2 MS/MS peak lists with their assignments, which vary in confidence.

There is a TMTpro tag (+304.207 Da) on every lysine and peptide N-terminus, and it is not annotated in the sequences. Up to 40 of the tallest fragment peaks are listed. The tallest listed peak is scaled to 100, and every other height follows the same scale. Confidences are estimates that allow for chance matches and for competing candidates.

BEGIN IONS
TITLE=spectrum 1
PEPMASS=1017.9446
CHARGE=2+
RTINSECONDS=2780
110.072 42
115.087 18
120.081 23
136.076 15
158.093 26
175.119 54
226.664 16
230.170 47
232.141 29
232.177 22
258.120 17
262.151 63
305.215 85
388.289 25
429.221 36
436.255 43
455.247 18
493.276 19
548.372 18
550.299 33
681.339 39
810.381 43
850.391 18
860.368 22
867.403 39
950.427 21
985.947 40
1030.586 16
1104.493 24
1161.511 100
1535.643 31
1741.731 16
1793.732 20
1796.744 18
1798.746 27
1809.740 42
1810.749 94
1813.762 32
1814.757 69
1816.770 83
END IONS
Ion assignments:
175.119  y1
232.141  y2
436.255  b1
493.276  b2
550.299  b3
681.339  b4
810.381  b5
867.403  b6
158.093  y1-NH3
860.368  y9-CH4SO
1104.493  y11-CH4SO
1161.511  y12-CH4SO
1535.643  y16-CH4SO
985.947  precursor-CH4SO++
120.081  F immonium
305.215  cleaved tag
Best hit: MGGMEGPFGGGM(+15.99)ENMGR
Confidence: likely, 70%
Close rivals: MGGMEGPFGGGMENM(+15.99)GR [long shot, 30%]

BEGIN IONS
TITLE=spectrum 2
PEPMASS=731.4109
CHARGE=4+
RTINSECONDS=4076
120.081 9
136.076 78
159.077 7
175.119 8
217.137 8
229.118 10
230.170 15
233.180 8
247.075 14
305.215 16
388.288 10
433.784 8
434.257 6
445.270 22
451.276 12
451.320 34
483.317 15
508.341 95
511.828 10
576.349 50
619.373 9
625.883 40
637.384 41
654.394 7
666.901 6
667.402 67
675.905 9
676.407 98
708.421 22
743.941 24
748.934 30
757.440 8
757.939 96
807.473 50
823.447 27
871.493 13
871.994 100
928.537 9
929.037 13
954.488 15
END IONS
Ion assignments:
451.320  y1
508.341  y2
637.384  y3
708.421  y4
823.447  y5
954.488  y6
434.257  b1
433.784  b2++
483.317  b3++
511.828  b4++
576.349  b5++
625.883  b6++
676.407  b7++
757.939  b8++
807.473  b9++
871.994  b10++
928.537  b11++
619.373  y3-H2O
667.402  b7-H2O++
748.934  b8-H2O++
229.118  internal EV
247.075  internal MD
136.076  Y immonium
305.215  cleaved tag
929.037  b11++ isotope
Best hit: EKVGEVTYVELLMDAEGK
Confidence: near certain, 99%

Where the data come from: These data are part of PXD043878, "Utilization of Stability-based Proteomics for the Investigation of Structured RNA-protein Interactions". Source species: Homo sapiens. Digestion: trypsin. The spectra come from Orbitrap Exploris 480, and fragmentation was by HCD.